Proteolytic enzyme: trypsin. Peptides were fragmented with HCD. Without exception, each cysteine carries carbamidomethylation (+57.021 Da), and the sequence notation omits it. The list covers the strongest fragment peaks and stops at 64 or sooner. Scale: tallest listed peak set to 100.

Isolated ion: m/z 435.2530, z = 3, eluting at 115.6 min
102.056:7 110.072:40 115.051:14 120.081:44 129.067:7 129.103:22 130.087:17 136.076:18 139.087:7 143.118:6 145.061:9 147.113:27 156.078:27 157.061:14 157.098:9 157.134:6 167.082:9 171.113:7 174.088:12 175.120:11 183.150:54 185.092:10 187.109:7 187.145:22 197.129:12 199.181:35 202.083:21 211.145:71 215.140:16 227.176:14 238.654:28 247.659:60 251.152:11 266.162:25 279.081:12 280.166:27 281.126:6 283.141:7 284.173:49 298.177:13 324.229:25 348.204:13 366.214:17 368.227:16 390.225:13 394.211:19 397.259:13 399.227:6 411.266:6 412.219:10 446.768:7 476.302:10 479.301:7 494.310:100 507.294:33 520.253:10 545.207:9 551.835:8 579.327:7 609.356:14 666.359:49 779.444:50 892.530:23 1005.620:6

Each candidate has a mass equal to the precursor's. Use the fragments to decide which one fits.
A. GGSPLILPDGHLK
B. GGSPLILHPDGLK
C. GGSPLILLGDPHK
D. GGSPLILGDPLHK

D = GGSPLILGDPLHK. b and y ions that find a matching peak: 13 for A, 12 for B, 13 for C and 16 for D.

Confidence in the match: very strong, 99%
Fragment assignments: 110.072: H immonium, 115.051: b2+, 129.103: y1-H2O+, 130.087: y1-NH3+, 143.118: internal LG-CO, 145.061: internal GS, 147.113: y1+, 157.098: internal SP-CO, 167.082: internal SP-H2O, 171.113: internal LG, 174.088: a3+, 183.150: internal PL-CO, 185.092: internal SP, 199.181: internal LI-CO, 202.083: b3+, 211.145: internal PL, 227.176: internal LI, 247.659: y4++, 251.152: internal LH, 266.162: y2-H2O+, 280.166: internal SPL-H2O, 281.126: b4-H2O+, 284.173: y2+, 298.177: internal SPL, 324.229: internal PLI, 348.204: internal PLH, 368.227: y10+++, 390.225: y7++, 394.211: b5-H2O+, 397.259: y3+, 399.227: internal ILGD, 412.219: b5+, 446.768: y8++, 476.302: y4-H2O+, 494.310: y4+, 507.294: b6-H2O+, 551.835: y10++, 579.327: b12++, 666.359: y6+, 779.444: y7+, 892.530: y8+, 1005.620: y9+